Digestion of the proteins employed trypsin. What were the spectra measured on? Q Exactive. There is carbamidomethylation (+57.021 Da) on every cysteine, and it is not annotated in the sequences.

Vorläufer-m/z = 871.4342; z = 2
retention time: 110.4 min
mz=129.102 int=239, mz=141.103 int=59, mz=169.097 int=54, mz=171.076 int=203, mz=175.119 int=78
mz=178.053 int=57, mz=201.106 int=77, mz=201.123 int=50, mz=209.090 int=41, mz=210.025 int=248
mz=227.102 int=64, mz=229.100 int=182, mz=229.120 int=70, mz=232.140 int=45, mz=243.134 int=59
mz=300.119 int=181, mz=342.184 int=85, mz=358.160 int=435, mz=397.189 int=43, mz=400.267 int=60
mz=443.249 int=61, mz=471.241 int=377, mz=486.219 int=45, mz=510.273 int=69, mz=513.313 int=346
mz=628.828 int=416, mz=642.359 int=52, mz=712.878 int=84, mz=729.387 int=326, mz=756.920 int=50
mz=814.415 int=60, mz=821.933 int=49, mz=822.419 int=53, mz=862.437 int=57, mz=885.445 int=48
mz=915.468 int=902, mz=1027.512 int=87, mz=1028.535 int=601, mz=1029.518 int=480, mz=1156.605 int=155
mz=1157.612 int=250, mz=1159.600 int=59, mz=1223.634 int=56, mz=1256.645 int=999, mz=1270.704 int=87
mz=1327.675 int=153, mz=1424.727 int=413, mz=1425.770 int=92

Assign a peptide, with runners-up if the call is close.
STEPAPMIWSEPLAGR
How sure: 99%
Runners-up: none

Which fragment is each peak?
- int PA-28, 141.103
- int PA, 169.097
- b2-18, 171.076
- y1, 175.119
- int PM-28, 201.106
- int EP-18, 209.090
- int EP, 227.102
- int PM, 229.100
- y2, 232.140
- b3-18, 300.119
- int PMI, 342.184
- int PAPM, 397.189
- b5, 486.219
- int PAPMI, 510.273
- y5, 513.313
- y11^2, 628.828
- y6, 642.359
- y13^2, 712.878
- y7, 729.387
- prec-18^2, 862.437
- y8, 915.468
- y9, 1028.535
- y10, 1159.600
- y11, 1256.645
- y12, 1327.675
- y13, 1424.727

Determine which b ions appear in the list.
b5.

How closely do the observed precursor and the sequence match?
The error is +1.9 ppm, given a calculated m/z of 871.4325.

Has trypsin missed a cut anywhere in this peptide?
None were missed.